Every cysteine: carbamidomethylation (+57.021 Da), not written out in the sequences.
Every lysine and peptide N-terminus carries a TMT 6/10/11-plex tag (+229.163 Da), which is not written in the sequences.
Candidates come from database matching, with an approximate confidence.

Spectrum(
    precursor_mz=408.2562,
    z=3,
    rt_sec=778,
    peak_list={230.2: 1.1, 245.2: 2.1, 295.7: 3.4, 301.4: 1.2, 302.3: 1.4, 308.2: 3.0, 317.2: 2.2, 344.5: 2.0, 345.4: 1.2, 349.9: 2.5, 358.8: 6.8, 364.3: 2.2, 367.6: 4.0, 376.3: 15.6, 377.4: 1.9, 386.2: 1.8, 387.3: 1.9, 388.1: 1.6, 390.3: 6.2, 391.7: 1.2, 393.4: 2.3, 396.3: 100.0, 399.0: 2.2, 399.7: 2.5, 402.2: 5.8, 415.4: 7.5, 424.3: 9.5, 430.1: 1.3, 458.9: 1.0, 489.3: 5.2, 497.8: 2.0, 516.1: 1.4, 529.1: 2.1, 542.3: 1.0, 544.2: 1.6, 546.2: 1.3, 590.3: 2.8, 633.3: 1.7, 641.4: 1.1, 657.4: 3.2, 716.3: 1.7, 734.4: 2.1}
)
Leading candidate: SQTSTLK
Chance of being right: 98%
Matched intensity: 25%
Cleavages seen: 3 of 6
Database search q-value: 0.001
From protein: Glycerol uptake facilitator protein (glpF, P0AER2)
Residues: 2-8
Protein's organism: Escherichia coli
Fragment matches:
245.2,y_2++
295.7,y_3++
308.2,b_4-H2O++
358.8,b_5-H2O++
367.6,b_5++
376.3,y_1
377.4,y_1 isotope
424.3,b_6++
489.3,y_2
590.3,y_3
734.4,b_5

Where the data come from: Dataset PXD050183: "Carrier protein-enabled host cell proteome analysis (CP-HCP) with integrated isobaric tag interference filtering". The sample material stems from Escherichia coli. The sample: strain: DH5-alpha; material: cell lysate digest; medium: LB broth. Protein cleavage by trypsin. Instrument and fragmentation method: Orbitrap Fusion, CID. Fragment m/z values are accurate only to about 0.5.